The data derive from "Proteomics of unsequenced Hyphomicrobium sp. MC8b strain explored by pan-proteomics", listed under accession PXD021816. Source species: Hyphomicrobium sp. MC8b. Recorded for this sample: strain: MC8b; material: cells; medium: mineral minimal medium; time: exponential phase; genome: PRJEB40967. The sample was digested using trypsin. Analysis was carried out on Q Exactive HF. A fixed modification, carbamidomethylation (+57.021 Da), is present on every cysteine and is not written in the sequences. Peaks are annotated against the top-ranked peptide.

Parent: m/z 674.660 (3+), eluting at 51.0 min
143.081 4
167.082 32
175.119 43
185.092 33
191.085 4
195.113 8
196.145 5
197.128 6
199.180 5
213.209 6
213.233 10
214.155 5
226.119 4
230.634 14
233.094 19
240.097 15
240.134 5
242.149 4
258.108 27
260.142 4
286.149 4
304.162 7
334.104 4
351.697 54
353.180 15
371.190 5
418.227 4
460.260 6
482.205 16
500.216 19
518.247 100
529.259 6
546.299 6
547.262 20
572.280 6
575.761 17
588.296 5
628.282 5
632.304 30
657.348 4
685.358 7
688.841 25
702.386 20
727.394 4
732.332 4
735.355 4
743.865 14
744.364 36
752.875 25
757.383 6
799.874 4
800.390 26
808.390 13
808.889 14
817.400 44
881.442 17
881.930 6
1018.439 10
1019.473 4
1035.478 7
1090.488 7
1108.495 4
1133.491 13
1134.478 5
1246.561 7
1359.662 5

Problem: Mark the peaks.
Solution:
- y1, 175.119
- y2, 304.162
- y3, 460.260
- y3++, 230.634
- y5, 702.386
- y5++, 351.697
- y8, 1035.478
- y8++, 518.247
- y9++, 575.761
- y10++, 632.304
- y11++, 688.841
- y12++, 752.875
- y13++, 817.400
- y14++, 881.442
- y2-H2O, 286.149
- y4-NH3, 572.280
- y5-NH3, 685.358
- y6-NH3, 800.390
- y9-NH3, 1133.491
- y10-NH3, 1246.561
- y11-NH3, 1359.662
- y12-H2O++, 743.865
- y12-NH3++, 744.364
- y13-H2O++, 808.390
- y13-NH3++, 808.889
- b4-H2O, 500.216
- b5-H2O, 628.282
- b6-H2O++, 371.190
- a2, 233.094
- int QI-CO, 214.155
- int EQ-H2O, 240.097
- int QI, 242.149
- int EQ, 258.108
- int MK, 260.142
- int DSM, 334.104

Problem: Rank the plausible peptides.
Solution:
- EMKEQILDSMDIERER: firm

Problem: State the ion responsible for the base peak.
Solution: Assignment for m/z 518.247: y8++, i.e. the last 8 residues (SMDIERER), charge 2+.